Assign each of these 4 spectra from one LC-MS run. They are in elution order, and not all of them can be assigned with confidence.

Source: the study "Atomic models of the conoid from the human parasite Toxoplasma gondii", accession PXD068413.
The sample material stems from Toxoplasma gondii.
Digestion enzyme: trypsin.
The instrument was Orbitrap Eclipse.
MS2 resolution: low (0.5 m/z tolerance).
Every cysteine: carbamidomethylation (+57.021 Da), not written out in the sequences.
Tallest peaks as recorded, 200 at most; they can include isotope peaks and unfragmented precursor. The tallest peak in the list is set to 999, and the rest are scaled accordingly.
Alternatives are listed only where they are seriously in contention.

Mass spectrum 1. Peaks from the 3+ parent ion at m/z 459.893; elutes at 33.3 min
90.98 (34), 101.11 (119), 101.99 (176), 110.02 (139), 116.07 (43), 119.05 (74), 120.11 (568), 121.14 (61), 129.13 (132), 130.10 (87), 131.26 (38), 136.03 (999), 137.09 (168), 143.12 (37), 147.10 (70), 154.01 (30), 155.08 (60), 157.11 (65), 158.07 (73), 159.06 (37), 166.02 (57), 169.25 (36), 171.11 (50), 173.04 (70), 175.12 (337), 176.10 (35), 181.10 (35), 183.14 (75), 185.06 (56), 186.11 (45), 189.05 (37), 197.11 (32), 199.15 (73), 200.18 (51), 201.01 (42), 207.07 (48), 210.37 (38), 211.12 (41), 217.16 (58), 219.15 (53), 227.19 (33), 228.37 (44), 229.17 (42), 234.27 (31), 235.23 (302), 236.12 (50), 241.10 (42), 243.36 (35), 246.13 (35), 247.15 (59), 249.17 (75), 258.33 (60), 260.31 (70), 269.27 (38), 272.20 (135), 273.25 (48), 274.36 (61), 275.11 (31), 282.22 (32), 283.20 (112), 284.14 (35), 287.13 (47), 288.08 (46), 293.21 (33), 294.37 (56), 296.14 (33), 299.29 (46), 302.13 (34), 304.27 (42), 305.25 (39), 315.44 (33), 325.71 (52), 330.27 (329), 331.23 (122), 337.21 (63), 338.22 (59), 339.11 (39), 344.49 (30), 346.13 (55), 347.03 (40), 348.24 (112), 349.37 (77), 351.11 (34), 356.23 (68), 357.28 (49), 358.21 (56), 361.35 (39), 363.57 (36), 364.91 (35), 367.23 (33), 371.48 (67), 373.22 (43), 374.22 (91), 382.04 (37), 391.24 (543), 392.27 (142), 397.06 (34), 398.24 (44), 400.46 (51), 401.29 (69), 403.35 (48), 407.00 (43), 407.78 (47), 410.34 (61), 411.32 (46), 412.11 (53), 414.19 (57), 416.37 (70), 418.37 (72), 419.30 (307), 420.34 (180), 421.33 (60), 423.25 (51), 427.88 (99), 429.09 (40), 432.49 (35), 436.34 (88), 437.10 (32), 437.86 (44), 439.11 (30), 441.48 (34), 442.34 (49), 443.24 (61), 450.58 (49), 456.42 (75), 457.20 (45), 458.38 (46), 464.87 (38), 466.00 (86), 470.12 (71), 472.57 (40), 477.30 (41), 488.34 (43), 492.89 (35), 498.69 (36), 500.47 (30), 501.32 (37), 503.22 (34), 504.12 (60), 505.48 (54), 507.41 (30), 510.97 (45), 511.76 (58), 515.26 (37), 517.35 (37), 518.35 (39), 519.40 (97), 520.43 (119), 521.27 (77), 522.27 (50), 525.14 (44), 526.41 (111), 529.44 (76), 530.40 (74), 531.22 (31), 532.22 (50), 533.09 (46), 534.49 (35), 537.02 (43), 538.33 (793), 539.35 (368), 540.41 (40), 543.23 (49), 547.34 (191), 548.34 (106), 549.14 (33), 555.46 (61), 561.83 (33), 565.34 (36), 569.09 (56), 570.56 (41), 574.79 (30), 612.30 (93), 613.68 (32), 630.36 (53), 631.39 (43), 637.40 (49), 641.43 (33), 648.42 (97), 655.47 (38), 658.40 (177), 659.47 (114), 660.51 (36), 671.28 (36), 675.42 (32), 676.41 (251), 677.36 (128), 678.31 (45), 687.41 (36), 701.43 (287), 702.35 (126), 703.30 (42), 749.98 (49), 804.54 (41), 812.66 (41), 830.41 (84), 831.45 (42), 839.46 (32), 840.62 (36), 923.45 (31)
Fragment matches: 175.12: y(1)+ +R | 304.27: y(2)+ +E | 391.24: y(3)+ +S | 538.33: y(4)+ +F | 701.43: y(5)+ +Y | 830.41: y(6)+ +E | 235.23: b(2)+ +HP | 348.24: b(3)+ +L | 419.30: b(4)+ +A | 547.34: b(5)+ +Q | 676.41: b(6)+ +E | 839.46: b(7)+ +Y | 374.22: y(3)-NH3+ | 658.40: b(6)-H2O+ | 120.11: immonium F | 136.03: immonium Y | 392.27: y(3)+ M+1 | 539.35: y(4)+ M+1 | 677.36: b(6)+ M+1 | 702.35: y(5)+ M+1 | 831.45: y(6)+ M+1
Best hit: HPLAQEYFSER isolated at M+1 (probable)

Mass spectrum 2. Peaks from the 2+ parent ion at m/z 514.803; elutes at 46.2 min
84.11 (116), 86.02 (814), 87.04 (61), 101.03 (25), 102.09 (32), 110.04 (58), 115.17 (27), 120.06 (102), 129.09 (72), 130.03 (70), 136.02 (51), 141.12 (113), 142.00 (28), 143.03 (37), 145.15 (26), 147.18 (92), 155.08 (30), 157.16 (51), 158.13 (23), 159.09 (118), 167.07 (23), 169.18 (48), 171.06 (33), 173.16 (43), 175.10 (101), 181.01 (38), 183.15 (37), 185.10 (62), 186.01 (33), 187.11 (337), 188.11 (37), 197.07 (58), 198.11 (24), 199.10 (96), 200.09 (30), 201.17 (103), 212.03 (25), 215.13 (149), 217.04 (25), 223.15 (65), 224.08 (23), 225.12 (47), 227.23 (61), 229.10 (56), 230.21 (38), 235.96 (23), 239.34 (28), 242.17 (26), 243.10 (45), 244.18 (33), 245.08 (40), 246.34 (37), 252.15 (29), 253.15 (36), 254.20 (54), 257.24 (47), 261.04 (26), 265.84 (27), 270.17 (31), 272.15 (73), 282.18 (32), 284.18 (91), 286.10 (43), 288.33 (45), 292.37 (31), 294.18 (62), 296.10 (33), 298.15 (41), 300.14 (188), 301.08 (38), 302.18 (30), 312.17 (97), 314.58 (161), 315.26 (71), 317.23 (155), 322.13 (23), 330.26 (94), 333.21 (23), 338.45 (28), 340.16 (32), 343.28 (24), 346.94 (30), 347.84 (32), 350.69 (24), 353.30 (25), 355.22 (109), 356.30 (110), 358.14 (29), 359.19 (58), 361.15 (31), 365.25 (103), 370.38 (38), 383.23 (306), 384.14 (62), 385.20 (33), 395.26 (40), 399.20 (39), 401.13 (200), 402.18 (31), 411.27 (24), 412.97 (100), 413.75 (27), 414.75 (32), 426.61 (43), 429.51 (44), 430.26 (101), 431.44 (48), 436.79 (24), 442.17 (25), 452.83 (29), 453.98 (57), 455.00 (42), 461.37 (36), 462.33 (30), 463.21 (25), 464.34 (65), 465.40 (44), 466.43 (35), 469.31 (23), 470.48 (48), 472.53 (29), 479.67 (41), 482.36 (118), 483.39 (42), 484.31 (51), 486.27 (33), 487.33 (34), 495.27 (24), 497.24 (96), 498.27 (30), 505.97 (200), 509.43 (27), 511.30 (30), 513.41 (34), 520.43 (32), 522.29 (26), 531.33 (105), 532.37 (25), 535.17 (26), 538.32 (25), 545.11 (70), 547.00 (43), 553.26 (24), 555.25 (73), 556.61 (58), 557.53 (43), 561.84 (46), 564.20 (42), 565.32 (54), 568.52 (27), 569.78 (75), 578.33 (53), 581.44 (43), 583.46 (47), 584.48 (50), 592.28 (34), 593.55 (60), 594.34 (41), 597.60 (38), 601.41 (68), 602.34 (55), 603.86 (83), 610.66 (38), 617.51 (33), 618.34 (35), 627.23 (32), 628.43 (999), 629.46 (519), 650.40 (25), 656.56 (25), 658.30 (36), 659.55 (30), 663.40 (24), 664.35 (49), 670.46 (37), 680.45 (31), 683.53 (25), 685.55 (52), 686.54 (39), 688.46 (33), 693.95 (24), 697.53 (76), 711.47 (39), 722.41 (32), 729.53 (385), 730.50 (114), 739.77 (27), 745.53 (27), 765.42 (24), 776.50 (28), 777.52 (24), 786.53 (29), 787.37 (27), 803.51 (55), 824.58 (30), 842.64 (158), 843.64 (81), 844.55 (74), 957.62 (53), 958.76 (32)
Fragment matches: 147.18: y(1)+ +K | 317.23: y(3)+ +AV | 430.26: y(4)+ +L | 531.33: y(5)+ +T | 628.43: y(6)+ +P | 729.53: y(7)+ +T | 365.25: y(7)++ | 842.64: y(8)+ +L | 957.62: y(9)+ +D | 187.11: b(2)+ +AD | 300.14: b(3)+ +L | 401.13: b(4)+ +T | 412.97: y(8)-H2O++ | 282.18: b(3)-H2O+ | 383.23: b(4)-H2O+ | 765.42: b(8)-H2O+ | 159.09: a(2)+ | 272.15: a(3)+ | 505.97: parent-H2O++ | 86.02: immonium L/I | 384.14: b(4)-H2O+ M+1 | 402.18: b(4)+ M+1 | 532.37: y(5)+ M+1 | 629.46: y(6)+ M+1 | 730.50: y(7)+ M+1 | 843.64: y(8)+ M+1 | 958.76: y(9)+ M+1
Best hit: ADLTPTLAVK (confident)
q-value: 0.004 | Source protein: Uncharacterized protein (TGME49_273640, S8F596) | Protein positions: 489-498

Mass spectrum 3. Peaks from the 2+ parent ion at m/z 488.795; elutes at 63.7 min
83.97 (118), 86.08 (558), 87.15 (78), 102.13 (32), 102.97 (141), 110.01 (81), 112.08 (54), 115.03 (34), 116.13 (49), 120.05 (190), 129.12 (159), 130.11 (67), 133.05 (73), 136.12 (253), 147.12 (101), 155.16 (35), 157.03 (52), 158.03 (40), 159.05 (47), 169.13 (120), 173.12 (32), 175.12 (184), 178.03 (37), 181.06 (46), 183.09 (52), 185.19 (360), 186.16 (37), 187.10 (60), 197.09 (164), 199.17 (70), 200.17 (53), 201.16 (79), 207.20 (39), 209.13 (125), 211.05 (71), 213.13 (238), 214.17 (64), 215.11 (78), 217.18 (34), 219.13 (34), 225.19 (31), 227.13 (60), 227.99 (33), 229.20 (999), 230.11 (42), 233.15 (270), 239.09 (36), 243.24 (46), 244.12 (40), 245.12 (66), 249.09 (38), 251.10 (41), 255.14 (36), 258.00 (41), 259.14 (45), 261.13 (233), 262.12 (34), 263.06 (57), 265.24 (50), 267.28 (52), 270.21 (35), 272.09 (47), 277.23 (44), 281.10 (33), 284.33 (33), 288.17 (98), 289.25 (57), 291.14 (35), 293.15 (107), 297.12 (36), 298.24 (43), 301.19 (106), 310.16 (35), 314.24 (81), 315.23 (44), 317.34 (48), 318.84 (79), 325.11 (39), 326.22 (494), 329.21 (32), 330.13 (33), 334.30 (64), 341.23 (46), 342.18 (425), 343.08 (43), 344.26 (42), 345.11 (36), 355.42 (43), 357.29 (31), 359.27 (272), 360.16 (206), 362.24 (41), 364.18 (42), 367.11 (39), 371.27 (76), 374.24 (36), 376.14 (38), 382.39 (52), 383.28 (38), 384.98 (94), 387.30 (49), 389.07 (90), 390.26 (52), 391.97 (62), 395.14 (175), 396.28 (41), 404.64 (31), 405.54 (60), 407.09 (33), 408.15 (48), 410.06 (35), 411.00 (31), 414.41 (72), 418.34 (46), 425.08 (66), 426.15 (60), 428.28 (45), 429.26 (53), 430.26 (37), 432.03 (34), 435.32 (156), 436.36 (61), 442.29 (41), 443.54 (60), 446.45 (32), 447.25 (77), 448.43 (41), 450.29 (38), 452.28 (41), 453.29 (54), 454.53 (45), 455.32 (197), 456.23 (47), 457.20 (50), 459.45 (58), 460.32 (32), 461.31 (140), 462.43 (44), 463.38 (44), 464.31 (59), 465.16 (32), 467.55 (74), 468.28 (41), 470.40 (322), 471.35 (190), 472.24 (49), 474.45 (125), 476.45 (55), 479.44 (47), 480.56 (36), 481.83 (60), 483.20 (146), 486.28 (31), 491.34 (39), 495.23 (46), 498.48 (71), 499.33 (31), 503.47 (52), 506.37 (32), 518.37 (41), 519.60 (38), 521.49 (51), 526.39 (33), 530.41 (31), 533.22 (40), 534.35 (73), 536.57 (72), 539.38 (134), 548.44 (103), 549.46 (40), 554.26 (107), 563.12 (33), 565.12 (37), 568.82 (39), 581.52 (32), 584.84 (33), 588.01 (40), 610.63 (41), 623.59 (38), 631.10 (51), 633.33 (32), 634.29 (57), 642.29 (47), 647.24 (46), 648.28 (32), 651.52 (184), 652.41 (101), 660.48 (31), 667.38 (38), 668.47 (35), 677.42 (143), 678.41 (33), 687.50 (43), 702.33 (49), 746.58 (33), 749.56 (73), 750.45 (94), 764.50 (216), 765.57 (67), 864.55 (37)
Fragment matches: -
Best hit: unidentified

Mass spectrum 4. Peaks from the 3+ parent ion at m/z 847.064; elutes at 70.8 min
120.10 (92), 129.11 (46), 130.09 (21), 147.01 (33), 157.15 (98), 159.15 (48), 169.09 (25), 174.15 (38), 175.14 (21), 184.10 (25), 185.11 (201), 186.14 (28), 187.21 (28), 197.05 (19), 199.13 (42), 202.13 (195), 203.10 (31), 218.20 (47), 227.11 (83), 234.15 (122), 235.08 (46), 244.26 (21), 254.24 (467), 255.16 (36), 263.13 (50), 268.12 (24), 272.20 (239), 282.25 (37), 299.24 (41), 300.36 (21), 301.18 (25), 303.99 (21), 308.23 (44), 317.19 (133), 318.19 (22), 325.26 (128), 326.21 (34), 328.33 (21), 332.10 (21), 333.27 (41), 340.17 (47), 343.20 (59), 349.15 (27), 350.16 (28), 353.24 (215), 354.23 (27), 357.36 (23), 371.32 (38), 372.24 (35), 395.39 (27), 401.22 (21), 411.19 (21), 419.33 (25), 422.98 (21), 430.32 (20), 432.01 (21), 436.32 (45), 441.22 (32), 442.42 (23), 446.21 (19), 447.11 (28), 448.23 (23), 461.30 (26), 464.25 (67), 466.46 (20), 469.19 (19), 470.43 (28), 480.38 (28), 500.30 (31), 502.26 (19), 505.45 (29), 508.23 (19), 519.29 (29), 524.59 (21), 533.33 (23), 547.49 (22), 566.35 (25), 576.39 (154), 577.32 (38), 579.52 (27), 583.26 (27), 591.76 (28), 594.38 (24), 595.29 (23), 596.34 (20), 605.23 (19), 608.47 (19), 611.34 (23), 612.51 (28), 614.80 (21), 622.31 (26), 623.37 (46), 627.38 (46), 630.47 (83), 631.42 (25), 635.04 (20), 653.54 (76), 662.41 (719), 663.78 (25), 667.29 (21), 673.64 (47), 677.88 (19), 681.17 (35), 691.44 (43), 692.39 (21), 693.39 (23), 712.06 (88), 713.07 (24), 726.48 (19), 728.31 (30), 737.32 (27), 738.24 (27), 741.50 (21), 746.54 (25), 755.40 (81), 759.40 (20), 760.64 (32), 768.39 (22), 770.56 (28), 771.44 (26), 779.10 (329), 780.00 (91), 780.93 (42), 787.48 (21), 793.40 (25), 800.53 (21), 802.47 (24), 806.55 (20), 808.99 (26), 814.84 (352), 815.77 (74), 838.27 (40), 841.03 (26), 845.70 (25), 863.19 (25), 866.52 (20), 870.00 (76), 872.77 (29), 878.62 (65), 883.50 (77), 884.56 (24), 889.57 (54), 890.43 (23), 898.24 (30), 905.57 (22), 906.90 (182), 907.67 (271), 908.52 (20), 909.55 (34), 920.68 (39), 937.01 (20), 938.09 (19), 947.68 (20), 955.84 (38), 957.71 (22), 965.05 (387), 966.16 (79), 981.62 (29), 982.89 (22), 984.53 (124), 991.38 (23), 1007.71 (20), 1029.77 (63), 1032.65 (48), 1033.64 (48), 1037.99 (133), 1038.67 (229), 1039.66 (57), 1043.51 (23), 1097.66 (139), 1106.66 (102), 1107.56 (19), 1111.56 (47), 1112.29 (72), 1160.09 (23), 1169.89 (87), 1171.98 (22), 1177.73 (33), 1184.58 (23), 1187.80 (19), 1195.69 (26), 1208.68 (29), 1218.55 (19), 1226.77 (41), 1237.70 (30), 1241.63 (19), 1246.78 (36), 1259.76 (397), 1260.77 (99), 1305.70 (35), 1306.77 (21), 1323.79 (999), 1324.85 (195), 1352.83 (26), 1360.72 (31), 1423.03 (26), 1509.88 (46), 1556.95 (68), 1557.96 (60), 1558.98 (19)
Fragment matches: -
Best hit: no reliable match